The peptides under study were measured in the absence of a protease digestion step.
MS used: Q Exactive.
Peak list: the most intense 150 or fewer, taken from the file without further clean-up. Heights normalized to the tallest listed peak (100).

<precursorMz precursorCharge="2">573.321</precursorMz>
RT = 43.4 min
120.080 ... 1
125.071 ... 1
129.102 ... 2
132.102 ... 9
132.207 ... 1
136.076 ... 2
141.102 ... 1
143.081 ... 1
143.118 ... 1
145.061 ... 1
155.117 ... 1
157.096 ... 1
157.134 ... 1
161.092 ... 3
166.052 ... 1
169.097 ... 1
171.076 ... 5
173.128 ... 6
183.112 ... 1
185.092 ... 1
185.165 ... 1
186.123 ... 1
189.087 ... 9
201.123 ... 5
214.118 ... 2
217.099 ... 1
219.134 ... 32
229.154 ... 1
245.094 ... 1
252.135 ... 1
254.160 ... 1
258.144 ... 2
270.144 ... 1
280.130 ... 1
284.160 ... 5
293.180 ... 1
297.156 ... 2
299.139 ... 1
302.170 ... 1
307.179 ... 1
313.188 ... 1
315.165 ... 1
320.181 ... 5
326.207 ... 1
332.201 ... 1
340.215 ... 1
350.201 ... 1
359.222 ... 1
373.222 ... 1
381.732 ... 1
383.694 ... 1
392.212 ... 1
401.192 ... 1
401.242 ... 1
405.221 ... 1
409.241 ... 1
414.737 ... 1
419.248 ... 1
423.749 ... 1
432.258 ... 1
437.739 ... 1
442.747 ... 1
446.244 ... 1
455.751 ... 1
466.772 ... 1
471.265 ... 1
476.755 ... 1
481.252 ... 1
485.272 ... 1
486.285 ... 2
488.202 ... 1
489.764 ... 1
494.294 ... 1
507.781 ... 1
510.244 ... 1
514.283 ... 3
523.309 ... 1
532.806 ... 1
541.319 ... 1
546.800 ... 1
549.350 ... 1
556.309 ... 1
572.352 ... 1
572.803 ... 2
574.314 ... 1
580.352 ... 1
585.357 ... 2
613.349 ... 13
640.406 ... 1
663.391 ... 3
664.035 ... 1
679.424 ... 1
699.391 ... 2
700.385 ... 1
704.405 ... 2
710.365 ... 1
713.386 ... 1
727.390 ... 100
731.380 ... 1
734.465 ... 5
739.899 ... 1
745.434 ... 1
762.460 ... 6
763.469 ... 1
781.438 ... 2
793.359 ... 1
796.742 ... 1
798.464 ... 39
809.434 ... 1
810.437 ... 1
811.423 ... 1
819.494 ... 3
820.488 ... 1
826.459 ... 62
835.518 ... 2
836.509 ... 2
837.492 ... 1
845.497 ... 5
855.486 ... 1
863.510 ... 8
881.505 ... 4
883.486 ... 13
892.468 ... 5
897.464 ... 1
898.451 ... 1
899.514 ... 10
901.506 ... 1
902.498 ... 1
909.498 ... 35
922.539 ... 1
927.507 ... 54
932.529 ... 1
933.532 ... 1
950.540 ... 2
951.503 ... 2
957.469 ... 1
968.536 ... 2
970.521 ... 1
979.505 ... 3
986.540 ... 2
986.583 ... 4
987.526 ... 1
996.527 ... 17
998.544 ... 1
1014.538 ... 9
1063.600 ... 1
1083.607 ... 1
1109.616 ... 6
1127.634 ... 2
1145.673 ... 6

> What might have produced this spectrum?
M[Oxidation]PRIVNVTSL
ID confidence: almost certain, 99%

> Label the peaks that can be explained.
y1 132.10, internal-TS-CO 161.09, internal-TS-H2O 171.08, internal-VN-CO 186.12, internal-TS 189.09, y2-H2O 201.12, internal-VN 214.12, a2 217.10, y2 219.13, b2 245.09, internal-PR 254.16, internal-NVT-H2O 297.16, y3-H2O 302.17, b5++ 307.18, internal-VNV 313.19, internal-NVT 315.17, y3 320.18, b3 401.19, y4-H2O 401.24, b7-NH3++ 405.22, y4 419.25, a4 486.29, b4 514.28, parent-CH4SO++ 541.32, b5-CH4SO 549.35, internal-PRIVN 580.35, a5 585.36, b5 613.35, b6-CH4SO 663.39, internal-PRIVNV 679.42, b6-NH3 710.37, b6 727.39, b7-CH4SO 762.46, b7-CH4SO 13C 763.47, a7 798.46, b7-NH3 809.43, b7-NH3 13C 810.44, b7 826.46, b8-CH4SO 863.51, a8 899.51, b8-H2O 909.50, b8 927.51, b9-CH4SO 950.54, a9 986.54, b9-H2O 996.53, b9 1014.54

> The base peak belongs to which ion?
Peak m/z 727.390 -> b6: the first 6 residues (MPRIVN), charge 1+.

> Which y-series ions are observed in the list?
y1, y2, y3 and y4.

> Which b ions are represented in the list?
b2, b3, b4, b5, b6, b7, b8 and b9.

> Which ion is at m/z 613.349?
Ion b5 is the peak at m/z 613.349: the first 5 residues (MPRIV), charge 1+.